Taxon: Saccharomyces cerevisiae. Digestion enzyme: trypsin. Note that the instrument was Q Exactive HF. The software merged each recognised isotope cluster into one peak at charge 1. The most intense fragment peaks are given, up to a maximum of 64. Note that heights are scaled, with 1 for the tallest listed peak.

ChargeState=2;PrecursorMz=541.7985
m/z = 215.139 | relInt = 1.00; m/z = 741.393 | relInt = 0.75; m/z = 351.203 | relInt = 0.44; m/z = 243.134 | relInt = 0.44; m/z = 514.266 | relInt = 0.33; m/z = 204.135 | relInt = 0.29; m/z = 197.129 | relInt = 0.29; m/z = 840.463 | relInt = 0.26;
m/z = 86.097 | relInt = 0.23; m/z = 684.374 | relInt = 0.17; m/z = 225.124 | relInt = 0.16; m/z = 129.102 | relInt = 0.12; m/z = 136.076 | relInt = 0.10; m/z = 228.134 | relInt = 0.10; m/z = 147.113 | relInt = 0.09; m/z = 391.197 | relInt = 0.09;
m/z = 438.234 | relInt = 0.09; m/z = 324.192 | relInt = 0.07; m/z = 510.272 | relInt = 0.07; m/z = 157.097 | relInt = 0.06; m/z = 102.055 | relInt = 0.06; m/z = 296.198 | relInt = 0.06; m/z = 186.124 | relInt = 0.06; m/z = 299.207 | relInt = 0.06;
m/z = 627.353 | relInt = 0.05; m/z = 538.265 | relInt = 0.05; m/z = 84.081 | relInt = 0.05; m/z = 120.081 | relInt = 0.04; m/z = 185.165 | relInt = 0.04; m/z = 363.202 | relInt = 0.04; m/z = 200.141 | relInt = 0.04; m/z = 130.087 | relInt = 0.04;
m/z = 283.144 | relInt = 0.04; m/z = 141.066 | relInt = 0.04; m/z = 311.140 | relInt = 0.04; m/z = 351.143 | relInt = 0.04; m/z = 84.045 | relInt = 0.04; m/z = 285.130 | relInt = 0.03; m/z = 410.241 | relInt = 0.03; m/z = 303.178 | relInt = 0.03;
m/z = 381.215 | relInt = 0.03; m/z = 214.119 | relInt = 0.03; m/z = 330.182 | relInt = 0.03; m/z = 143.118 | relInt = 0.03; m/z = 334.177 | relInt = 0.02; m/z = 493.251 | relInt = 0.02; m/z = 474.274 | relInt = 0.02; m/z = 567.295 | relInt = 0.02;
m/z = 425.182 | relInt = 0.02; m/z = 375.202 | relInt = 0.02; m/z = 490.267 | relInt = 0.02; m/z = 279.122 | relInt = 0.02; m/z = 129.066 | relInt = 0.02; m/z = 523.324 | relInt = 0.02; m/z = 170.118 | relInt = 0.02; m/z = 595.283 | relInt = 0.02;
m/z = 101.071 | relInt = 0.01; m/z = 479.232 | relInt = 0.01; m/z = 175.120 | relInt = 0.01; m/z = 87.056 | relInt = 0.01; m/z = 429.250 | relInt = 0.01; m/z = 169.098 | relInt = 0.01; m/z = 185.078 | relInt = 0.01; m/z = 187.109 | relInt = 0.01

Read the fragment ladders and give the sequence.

At charge 2+, a precursor m/z of 541.7985 gives a neutral mass of 1081.582 Da.

y ions read from the C-terminal end; the starting point is water plus a proton (19.018):
y1 147.113: +128.095 = K
y2 204.135: +57.022 = G
y3 351.203: +147.068 = F
y4 514.266: +163.063 = Y
y5 627.353: +113.087 = L/I
y6 684.374: +57.021 = G
y7 741.393: +57.019 = G
y8 840.463: +99.070 = V
The last y ion falls 242.13 short of MH+, which corresponds to a mass that would fit E + L/I, or K + N

From these steps alone: (242.13 Da)VGGLYFGK. Read L as L or I.

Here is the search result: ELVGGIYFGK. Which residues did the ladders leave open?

242.13 Da is EL, whose residues add up to 242.127.
Calculated mass 1081.581 Da; observed 1081.582 Da.

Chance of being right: 99%
Peak annotations: a2 (215.139) | y7 (741.393) | y3 (351.203) | b2 (243.134) | y4 (514.266) | y2 (204.135) | y8 (840.463) | L/I immonium (86.097) | y6 (684.374) | b2-18 (225.124) | y1-18 (129.102) | Y immonium (136.076) | int GGI (228.134) | y1 (147.113) | int GGIY (391.197) | b5-18 (438.234) | b3-18 (324.192) | int VG (157.097) | a1 (102.055) | y2-18 (186.124) | y5 (627.353) | K-17 immonium (84.081) | F immonium (120.081) | y1-17 (130.087) | int YF-28 (283.144) | int YF (311.140) | E-18 immonium (84.045) | b4-18 (381.215) | int VGG (214.119) | y3-17 (334.177) | y2-17 (187.109)